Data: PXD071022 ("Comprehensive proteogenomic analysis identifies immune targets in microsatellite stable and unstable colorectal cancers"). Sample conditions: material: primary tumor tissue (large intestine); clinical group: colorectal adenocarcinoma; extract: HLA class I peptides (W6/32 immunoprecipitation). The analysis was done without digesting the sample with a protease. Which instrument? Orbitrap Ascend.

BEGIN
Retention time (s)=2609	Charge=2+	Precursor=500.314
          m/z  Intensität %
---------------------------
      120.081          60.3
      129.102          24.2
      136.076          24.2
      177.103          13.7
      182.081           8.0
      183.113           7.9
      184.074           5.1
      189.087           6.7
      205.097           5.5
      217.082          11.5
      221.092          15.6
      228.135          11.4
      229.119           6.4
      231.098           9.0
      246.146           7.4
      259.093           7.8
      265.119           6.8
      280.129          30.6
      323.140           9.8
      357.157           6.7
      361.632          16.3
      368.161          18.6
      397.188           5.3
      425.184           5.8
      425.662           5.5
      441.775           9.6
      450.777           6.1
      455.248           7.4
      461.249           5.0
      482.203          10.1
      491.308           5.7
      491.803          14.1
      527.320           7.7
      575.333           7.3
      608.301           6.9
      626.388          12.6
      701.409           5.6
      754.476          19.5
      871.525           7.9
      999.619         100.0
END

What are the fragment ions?
246.15 [y2 +QV], 871.53 [y8], 527.32 [b5], 626.39 [b6 +V], 754.48 [b7 +K], 441.78 [b8++ +Q], 228.14 [y2-H2O], 229.12 [y2-NH3], 183.11 [b2-NH3], 491.31 [parent-H2O++], 491.80 [parent-NH3++], 999.62 [parent]

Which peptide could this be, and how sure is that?
KAVDIVKQV
How sure: near certain